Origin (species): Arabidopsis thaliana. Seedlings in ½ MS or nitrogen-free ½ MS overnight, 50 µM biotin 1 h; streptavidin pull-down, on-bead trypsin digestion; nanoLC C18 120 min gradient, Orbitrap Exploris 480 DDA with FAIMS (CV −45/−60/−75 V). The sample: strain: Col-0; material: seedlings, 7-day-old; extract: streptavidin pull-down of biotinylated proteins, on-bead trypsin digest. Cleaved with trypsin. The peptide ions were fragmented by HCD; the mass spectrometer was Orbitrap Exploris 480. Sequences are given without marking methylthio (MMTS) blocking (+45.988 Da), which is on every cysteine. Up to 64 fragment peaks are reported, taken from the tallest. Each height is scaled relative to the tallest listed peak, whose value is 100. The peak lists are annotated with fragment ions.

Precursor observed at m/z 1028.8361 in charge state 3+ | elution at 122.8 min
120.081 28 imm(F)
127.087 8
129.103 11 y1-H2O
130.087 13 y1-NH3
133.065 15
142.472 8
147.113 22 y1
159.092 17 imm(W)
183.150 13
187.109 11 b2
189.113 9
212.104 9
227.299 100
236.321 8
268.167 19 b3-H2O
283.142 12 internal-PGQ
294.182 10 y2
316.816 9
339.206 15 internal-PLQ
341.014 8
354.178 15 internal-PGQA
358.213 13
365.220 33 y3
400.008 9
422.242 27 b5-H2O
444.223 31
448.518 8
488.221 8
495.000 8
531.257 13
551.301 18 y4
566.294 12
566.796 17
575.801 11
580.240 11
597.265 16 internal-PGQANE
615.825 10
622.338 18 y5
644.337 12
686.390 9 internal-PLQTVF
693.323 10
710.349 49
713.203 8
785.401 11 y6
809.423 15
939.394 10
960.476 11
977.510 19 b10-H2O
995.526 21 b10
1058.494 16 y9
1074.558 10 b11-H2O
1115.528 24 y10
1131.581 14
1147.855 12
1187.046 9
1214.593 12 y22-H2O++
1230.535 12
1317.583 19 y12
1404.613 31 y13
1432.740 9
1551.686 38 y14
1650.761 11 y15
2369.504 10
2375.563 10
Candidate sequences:
* VSVPGQANELPLQTVFSSDGGDTYAWAFK (tentative)
* VSVPGQANELPIQTVFSSDGGDTYAWAFK (tentative)
I/L variants: identical fragment masses.
Observed mass: 3083.486 Da